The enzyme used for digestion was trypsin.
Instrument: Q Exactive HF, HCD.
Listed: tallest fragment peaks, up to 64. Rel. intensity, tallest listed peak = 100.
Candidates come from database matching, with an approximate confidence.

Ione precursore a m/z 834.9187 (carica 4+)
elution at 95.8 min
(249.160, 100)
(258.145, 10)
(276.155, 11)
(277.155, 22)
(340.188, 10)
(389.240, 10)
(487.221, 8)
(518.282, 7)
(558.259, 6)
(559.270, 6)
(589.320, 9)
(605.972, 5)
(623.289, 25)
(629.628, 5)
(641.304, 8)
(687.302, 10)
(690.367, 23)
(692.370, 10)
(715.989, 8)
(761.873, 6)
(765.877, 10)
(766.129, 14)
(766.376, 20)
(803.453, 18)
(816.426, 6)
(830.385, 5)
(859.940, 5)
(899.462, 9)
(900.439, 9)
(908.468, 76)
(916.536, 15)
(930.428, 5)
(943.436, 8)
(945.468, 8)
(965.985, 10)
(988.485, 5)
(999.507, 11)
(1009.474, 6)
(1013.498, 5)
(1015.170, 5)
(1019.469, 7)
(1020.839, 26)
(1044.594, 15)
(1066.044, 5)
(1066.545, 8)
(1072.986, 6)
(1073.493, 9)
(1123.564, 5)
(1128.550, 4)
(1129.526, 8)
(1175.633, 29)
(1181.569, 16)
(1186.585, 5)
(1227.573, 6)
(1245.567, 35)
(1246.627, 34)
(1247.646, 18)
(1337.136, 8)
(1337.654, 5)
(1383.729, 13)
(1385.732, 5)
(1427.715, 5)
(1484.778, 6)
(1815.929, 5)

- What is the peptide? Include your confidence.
  * YLPELM[Oxidation]AEKDSLDPSFTHAMQLLTAEIEK	very high, 99%

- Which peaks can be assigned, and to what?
  249.160 [a2+] | 258.145 [y2-H2O+] | 276.155 [y2+] | 277.155 [b2+] | 340.188 [internal LPE] | 389.240 [y3+] | 487.221 [internal PELM[Oxidation]] | 518.282 [y4+] | 558.259 [internal PELM[Oxidation]A] | 589.320 [y5+] | 641.304 [internal PSFTHA] | 687.302 [internal PELM[Oxidation]AE] | 690.367 [y6+] | 692.370 [y12++] | 765.877 [y27++++] | 766.129 [y27++++ iso1] | 766.376 [y27++++ iso2] | 803.453 [y7+] | 816.426 [y14++] | 859.940 [y15++] | 899.462 [y16-H2O++] | 908.468 [y16++] | 916.536 [y8+] | 945.468 [y25+++] | 965.985 [y17++] | 988.485 [y26+++] | 1020.839 [y27+++] | 1044.594 [y9+] | 1066.044 [y19++] | 1066.545 [y19++ iso1] | 1072.986 [b19-NH3++] | 1073.493 [b19-NH3++ iso1] | 1123.564 [y20++] | 1175.633 [y10+] | 1383.729 [y12+] | 1484.778 [y13+] | 1815.929 [y16+]